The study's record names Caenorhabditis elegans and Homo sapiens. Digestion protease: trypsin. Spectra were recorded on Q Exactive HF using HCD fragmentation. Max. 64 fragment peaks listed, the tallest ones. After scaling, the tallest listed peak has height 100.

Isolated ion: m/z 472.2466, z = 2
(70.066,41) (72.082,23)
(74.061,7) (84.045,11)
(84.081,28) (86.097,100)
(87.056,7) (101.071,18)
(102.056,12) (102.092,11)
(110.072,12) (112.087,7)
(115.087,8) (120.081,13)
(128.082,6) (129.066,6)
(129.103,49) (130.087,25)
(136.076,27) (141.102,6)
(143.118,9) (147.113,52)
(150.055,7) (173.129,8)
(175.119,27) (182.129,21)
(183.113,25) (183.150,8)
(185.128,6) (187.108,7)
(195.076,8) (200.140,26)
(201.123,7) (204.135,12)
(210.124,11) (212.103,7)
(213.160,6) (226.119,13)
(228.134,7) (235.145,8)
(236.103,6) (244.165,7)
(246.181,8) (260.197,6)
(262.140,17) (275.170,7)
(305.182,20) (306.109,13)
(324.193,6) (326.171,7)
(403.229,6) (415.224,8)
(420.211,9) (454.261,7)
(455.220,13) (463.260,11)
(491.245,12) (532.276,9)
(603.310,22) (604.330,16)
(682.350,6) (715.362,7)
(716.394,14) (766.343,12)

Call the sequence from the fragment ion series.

The precursor's neutral mass is 942.479 Da, given m/z 472.2466 and charge 2+.

From the C-terminus, the y series, with water plus one proton (19.018) as its origin:
y1 147.113: +128.095 = K
y2 204.135: +57.022 = G
y3 305.182: +101.047 = T
y4 420.211: +115.029 = D
y5 491.245: +71.034 = A
y6 604.330: +113.085 = L/I
Last y ion to MH+: 339.16 = a stretch that the mass alone does not identify

Result: [gap 339.16]LADTGK, incomplete where a mass is shown. Each L may be isoleucine.

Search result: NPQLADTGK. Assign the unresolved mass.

The gap of 339.16 is NPQ, calculated 339.154.
The whole peptide comes to 942.477 Da, against 942.479 measured.

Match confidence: very high
Fragment assignments: P immonium 70.07, T immonium 74.06, Q-NH3 immonium 84.05, K-NH3 immonium 84.08, L/I immonium 86.10, a(1) 87.06, Q immonium 101.07, y(1)-H2O 129.10, y(1)-NH3 130.09, y(1) 147.11, y(2)-NH3 187.11, b(2)-NH3 195.08, y(2) 204.14, b(2) 212.10, y(3) 305.18, y(8)(2+) 415.22, y(4) 420.21, y(5) 491.25, y(6) 604.33, y(7)-NH3 715.36